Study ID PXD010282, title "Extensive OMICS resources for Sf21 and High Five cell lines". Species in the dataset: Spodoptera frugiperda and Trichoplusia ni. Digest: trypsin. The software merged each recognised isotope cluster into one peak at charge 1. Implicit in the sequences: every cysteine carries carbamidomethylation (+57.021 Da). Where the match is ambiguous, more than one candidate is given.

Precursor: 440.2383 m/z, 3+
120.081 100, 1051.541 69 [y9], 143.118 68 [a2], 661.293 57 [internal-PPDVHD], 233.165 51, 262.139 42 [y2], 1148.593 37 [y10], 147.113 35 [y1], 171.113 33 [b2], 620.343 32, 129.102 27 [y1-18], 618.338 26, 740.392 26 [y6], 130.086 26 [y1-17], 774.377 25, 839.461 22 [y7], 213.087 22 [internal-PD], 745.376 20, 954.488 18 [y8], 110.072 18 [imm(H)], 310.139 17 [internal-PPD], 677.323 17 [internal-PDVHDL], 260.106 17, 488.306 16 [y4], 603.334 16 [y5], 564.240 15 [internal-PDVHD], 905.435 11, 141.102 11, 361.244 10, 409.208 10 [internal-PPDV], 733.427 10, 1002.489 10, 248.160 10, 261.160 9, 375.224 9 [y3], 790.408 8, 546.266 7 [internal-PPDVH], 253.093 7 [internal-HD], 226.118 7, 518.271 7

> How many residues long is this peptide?
12 amino acid residues.

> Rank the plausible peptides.
VAPPDVHDLIDK (firm)

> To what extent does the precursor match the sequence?
We calculate m/z 440.2382, so the error is +0.2 ppm.